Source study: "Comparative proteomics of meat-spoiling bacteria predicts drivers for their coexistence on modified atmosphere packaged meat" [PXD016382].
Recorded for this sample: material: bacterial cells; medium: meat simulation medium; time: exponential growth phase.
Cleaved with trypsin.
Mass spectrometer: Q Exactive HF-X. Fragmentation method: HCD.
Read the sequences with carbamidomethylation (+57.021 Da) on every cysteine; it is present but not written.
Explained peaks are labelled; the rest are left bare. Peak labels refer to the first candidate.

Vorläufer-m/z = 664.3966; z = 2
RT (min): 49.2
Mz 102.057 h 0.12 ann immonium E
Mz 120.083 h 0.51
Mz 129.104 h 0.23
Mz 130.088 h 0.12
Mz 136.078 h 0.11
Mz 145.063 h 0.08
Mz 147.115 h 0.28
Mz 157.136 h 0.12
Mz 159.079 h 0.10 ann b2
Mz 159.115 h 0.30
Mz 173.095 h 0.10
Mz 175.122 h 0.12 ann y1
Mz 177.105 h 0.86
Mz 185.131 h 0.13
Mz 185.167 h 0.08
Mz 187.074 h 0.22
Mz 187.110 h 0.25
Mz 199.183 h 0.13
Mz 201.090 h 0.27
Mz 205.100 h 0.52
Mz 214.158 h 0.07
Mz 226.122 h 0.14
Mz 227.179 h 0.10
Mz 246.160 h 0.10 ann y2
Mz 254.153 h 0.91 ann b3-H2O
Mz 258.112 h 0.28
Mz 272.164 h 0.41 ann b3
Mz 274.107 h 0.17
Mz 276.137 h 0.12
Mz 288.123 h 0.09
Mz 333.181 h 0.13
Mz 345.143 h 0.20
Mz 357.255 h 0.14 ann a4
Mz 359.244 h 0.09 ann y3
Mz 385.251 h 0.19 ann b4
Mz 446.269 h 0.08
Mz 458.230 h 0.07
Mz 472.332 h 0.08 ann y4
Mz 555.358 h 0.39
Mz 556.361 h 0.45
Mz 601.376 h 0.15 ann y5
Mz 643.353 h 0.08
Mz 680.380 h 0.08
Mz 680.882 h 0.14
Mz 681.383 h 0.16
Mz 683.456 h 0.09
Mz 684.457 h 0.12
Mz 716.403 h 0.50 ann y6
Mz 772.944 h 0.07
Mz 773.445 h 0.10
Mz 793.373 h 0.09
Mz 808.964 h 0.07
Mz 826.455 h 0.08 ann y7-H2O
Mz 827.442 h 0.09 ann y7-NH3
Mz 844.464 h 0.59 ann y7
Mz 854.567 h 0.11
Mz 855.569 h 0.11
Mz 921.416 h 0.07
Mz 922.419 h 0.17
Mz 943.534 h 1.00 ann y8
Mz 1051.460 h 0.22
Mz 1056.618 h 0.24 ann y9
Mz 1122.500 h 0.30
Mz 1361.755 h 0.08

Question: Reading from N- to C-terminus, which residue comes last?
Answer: Arginine, i.e. R.

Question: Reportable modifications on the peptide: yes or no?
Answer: No modifications to list.

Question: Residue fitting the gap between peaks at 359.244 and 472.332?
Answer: The observed gap, 113.088, agrees with the residue mass of leucine or isoleucine (L/I), 113.084.

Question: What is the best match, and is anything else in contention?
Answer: GTLIVQDEIIAR
Reliability: good
Alternative assignments: nothing close

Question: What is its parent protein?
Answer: YceD family protein (MX635_06500, A0AAW8RB00, Carnobacterium divergens), residues 45 to 56 (not unique: other genes encoding it, 1).

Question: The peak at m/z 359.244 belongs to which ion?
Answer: Peak at m/z 359.244, assigned y3: the last 3 residues (IAR), charge 1+.

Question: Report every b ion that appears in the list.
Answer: b2, b3 and b4.